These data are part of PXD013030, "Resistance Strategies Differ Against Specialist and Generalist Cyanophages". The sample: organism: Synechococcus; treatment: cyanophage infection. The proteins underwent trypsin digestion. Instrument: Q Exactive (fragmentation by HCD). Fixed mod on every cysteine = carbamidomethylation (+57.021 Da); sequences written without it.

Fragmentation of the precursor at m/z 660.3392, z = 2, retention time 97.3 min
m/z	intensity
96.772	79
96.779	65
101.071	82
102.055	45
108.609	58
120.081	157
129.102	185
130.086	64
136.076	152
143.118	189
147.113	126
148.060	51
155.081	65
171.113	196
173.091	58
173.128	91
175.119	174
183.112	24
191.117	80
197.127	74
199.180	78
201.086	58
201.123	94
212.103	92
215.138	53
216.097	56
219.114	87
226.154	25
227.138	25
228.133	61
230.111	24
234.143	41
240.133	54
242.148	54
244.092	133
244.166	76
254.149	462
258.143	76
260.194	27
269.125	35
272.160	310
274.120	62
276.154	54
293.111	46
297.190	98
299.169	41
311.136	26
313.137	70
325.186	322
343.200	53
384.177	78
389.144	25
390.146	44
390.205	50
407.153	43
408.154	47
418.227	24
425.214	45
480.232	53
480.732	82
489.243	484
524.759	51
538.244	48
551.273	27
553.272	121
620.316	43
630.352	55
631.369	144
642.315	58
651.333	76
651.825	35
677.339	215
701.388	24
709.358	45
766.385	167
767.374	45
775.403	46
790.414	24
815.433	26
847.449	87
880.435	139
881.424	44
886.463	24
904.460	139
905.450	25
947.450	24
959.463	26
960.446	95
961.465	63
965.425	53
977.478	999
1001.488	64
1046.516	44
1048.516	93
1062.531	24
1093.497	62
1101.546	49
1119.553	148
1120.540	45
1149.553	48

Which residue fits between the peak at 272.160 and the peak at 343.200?
The gap amounts to 71.040; the matching residue is alanine (A) at residue mass 71.037.

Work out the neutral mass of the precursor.
Take the m/z, subtract 1.00728, multiply what remains by 2, and you get 1318.664 Da.

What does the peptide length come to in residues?
Number of residues: 13.

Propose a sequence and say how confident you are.
GLTAPNGGVYTNR
Probability correct: 0.99

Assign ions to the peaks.
imm. Y = 136.076 | a2 = 143.118 | internal TA-H2O = 155.081 | b2 = 171.113 | internal TA = 173.091 | y1 = 175.119 | internal LT-H2O = 197.127 | internal PN = 212.103 | internal LT = 215.138 | internal TN = 216.097 | a3 = 244.166 | b3-H2O = 254.149 | internal PNG = 269.125 | b3 = 272.160 | b4-H2O = 325.186 | b4 = 343.200 | y3 = 390.205 | internal PNGGV = 425.214 | y9-H2O++ = 480.232 | y9-NH3++ = 480.732 | y9++ = 489.243 | y10++ = 524.759 | y4 = 553.272 | prec-H2O++ = 651.333 | prec-NH3++ = 651.825 | y6 = 709.358 | y7 = 766.385 | y8 = 880.435 | y9-H2O = 959.463 | y9-NH3 = 960.446 | y9 = 977.478 | y10 = 1048.516 | y11 = 1149.553